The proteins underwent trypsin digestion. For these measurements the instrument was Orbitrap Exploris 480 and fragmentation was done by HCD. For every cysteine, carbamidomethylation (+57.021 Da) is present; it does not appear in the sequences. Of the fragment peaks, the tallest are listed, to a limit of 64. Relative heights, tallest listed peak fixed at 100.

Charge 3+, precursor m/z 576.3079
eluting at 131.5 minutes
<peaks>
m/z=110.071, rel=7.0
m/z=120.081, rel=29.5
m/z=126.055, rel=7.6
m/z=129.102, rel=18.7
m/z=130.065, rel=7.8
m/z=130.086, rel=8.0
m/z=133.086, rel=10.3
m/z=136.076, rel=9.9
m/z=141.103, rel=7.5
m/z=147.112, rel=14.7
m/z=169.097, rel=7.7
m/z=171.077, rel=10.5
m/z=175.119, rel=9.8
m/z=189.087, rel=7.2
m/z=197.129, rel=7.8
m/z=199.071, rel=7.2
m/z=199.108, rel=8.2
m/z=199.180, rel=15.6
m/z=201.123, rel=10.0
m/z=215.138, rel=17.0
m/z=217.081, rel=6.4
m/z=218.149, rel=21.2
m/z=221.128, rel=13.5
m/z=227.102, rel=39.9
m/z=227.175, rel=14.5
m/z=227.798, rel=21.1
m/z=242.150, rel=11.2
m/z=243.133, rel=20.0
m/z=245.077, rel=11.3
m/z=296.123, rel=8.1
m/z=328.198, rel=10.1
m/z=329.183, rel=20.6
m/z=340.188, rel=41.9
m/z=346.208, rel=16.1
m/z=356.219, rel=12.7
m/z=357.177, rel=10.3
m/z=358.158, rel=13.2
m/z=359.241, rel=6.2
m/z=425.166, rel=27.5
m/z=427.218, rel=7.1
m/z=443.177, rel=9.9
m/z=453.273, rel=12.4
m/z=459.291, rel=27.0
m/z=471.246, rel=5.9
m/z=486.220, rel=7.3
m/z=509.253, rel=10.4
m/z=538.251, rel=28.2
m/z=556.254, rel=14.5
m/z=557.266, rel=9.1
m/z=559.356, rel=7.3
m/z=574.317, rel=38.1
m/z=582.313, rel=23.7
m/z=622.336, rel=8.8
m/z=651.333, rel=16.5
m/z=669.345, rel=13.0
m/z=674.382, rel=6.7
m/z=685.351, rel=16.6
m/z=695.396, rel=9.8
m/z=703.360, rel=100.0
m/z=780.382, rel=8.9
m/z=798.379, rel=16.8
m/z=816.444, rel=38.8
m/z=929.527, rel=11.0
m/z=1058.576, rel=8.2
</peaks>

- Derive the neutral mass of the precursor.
  Mass (neutral) 1725.902 Da, computed as (m/z − 1.00728) × 3.

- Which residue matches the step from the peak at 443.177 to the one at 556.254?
  Observed difference: 113.077. Matching residue: leucine or isoleucine (L/I). Residue mass: 113.084.

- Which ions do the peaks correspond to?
  147.11 y1
218.15 y2
346.21 y3
459.29 y4
574.32 y5
703.36 y6
816.44 y7
929.53 y8
1058.58 y9
217.08 b2
443.18 b4
556.25 b5
669.35 b6
798.38 b7
129.10 y1-H2O
130.09 y1-NH3
201.12 y2-NH3
328.20 y3-H2O
329.18 y3-NH3
685.35 y6-H2O
199.07 b2-H2O
296.12 b3-H2O
425.17 b4-H2O
538.25 b5-H2O
651.33 b6-H2O
780.38 b7-H2O
189.09 a2
199.11 int(PE-CO)
199.18 int(LL-CO)
215.14 int(EL-CO)
227.10 int(PE)
227.18 int(LL)
242.15 int(LQ)
243.13 int(EL)
245.08 int(ED)
340.19 int(PEL)
356.22 int(ELL)
357.18 int(DLQ)
358.16 int(IED)
427.22 int(SPEL)
471.25 int(LIED)
486.22 int(EDLQ)
582.31 int(PELLE)
695.40 int(PELLEL)

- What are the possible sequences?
  1. ESPELLELIEDLQAK (0.99)

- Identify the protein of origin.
  Something about silencing protein 10 (Utp3, Q9JI13), residues 218 to 232.

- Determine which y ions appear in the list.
  y1, y2, y3, y4, y5, y6, y7, y8 and y9.

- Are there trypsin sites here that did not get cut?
  No missed cleavages.

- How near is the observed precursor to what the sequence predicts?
  The calculated m/z equals 576.3085; accordingly, the error equals -1.0 ppm.